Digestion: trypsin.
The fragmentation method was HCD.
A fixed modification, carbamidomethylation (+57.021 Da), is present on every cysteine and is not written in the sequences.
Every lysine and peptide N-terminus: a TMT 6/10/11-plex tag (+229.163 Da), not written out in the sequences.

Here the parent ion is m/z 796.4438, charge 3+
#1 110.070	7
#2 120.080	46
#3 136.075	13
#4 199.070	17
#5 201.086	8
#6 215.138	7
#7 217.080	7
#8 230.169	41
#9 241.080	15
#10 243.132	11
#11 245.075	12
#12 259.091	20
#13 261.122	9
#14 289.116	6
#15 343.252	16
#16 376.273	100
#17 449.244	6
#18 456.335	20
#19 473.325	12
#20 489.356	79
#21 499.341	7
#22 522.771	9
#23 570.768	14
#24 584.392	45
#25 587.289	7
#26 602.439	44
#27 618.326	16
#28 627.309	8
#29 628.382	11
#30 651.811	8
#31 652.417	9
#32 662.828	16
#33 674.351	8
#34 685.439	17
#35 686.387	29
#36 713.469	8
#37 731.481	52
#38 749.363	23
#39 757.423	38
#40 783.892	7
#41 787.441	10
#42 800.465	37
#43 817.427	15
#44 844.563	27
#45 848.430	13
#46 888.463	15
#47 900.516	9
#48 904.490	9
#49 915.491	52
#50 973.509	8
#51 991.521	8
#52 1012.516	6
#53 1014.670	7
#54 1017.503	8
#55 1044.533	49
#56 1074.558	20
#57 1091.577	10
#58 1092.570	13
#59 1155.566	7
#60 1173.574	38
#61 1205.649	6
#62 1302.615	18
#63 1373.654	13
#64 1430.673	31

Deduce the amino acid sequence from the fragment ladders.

Precursor m/z 796.4438 at 3+ works out to 2386.310 Da neutral mass.

Reading from the C-terminal end, the y series starts at water plus a proton (19.018):
y1 376.273: +357.255 = K(+229.16)
y2 489.356: +113.083 = L/I
y3 602.439: +113.083 = L/I
y4 731.481: +129.042 = E
y5 844.563: +113.082 = L/I
y7 1014.670: +170.107 = a gap that could be A + V, or G + L/I
Remaining mass between the last y ion and MH+: 1372.65 = a gap, left open

Series: b; read from: N-terminus; start: a proton (1.007):
b1 343.252: +342.245 = L/I with the terminal +229.16
b2 456.335: +113.083 = L/I
b3 584.392: +128.057 = Q
b4 685.439: +101.047 = T
b5 800.465: +115.026 = D
b6 915.491: +115.026 = D
b7 1044.533: +129.042 = E
b8 1173.574: +129.041 = E
b9 1302.615: +129.041 = E
b10 1373.654: +71.039 = A
b11 1430.673: +57.019 = G

Joining the ladders at b 1430.673 and y 844.563: 113.09 = L/I

The peptide that matches is LLQTDDEEEAGLLELLK, with a calculated mass of 2386.325 Da. These steps cannot tell L from I.

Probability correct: 0.99
Fragment matches: 376.273 y1, 489.356 y2, 602.439 y3, 731.481 y4, 844.563 y5, 1014.670 y7, 343.252 b1, 456.335 b2, 584.392 b3, 685.439 b4, 800.465 b5, 915.491 b6, 1044.533 b7, 1173.574 b8, 1302.615 b9, 1373.654 b10, 1430.673 b11, 713.469 y4-H2O, 1155.566 b8-H2O, 199.070 internal-TD-H2O, 201.086 internal-EA, 215.138 internal-LE-CO, 217.080 internal-TD, 241.080 internal-EE-H2O, 243.132 internal-LE, 245.075 internal-DE, 259.091 internal-EE, 230.169 cleaved tag